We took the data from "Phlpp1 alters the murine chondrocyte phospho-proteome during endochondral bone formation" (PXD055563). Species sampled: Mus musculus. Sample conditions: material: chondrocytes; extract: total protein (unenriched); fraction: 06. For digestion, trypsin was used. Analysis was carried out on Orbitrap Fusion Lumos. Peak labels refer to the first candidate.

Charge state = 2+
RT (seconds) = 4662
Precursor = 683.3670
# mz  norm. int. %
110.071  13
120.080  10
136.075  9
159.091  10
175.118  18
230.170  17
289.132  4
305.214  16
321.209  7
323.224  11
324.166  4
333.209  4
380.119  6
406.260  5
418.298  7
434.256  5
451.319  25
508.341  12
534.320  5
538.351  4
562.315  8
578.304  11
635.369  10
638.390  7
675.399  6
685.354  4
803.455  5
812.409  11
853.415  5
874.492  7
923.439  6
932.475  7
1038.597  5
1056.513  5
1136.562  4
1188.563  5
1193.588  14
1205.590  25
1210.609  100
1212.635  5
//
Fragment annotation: y1 at 175.118 | y7 at 932.475 | b1 at 434.256 | b2 at 562.315 | b3 at 675.399 | b4 at 803.455 | b5 at 874.492 | y2-NH3 at 289.132 | a1 at 406.260 | a2 at 534.320 | imm W at 159.091 | intact tag at 305.214
Hits:
  (tmtpro)-EQIQAWMR - 99%
Monoisotopic mass: 1364.7195 Da
Mass error: -0.1 ppm
Intensity explained: 22%
Bonds covered: 6 of 7
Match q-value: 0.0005